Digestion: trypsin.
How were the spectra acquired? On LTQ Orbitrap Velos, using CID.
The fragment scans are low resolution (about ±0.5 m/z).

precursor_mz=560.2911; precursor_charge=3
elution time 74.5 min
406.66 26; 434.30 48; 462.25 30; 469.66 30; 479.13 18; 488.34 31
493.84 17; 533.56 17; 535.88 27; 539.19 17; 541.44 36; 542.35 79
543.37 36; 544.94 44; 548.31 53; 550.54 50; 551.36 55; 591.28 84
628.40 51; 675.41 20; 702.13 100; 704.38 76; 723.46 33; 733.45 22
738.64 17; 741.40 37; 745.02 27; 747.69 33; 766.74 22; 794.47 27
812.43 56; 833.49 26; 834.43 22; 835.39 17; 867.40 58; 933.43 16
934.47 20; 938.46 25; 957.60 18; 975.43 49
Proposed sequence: IATVGDAIAYIEEN(deam)AK - 0.85
PTMs: deamidation on N14; Formula: C74H119N17O27; Theoretical neutral mass: 1677.8461 Da; Mass error: +3.2 ppm; Explained intensity: 52%; Bond coverage: 8 of 15; Measured neutral mass: 1677.851 Da; Residues whose order the peaks leave open: I1-A2, T3-A7, E13-A15
Fragment annotation: [(406.66, "b9^2"), (434.30, "y7^2"), (462.25, "y4"), (469.66, "y8^2"), (488.34, "b10^2"), (535.88, "b11-18^2"), (539.19, "b6-18"), (544.94, "b11^2"), (591.28, "y5"), (628.40, "b7"), (704.38, "y6"), (741.40, "b8"), (747.69, "y14^2"), (766.74, "b15^2"), (794.47, "b9-18"), (812.43, "b9"), (867.40, "y7"), (938.46, "y8"), (975.43, "b10")]